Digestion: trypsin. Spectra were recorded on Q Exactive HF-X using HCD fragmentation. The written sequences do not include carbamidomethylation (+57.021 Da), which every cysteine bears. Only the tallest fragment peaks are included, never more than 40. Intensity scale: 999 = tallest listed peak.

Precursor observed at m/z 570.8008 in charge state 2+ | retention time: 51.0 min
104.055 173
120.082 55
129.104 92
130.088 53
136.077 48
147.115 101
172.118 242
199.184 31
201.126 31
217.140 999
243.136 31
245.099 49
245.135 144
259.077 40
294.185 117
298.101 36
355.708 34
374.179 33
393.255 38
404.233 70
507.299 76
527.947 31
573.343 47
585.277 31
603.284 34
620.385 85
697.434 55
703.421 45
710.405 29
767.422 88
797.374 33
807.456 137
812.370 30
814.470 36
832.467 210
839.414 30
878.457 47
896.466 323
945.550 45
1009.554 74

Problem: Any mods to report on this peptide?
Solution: Yes. Reportable: oxidation on M4.

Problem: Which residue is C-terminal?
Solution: That is lysine (K).

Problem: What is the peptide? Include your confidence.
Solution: MIEM[+15.9949]LNVFK 99%

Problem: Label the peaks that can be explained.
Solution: 217.140: a2, 896.466: y7, 832.467: y7-64, 104.055: imm M, 245.135: b2, 294.185: y2, 147.115: y1, 129.104: y1-18, 767.422: y6, 620.385: y5, 507.299: y4, 1009.554: y8, 120.082: imm F, 130.088: y1-17, 878.457: y7-18, 703.421: y6-64, 945.550: y8-64, 393.255: y3, 374.179: b3, 243.136: int IE
Probably mixed in: KNLIEVPM[+15.9949]VESTIPHEVIGR, 4+, precursor 570.07. Ions: 573.343: y5, 697.434: b6, 710.405: y6, 807.456: y7